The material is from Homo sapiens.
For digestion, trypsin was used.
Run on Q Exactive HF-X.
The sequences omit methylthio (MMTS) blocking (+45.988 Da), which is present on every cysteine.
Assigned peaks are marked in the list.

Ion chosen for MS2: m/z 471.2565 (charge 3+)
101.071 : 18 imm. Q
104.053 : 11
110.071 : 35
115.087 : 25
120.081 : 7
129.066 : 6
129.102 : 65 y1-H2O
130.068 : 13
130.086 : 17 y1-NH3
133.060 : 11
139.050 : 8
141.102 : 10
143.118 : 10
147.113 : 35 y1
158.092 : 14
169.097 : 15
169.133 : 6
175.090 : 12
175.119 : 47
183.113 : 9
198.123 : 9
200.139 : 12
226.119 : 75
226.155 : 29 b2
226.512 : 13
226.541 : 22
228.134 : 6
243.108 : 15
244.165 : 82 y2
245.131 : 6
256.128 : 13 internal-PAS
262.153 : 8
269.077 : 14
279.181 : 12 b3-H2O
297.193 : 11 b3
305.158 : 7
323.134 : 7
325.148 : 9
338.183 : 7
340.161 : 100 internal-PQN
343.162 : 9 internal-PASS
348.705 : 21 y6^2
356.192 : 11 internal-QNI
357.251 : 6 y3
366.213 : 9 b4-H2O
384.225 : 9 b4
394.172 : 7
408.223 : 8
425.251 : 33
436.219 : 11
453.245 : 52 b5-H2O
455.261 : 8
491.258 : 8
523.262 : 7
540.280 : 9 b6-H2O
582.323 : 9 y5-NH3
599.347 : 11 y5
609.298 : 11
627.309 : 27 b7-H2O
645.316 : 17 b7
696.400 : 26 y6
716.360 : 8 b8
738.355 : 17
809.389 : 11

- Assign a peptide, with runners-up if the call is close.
  KPASSSSAPQNIPK
P(correct): 99%

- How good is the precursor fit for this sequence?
  The calculated value is m/z 471.2562, and the resulting error is +0.7 ppm.

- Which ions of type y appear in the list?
  y1, y2, y3, y5 and y6.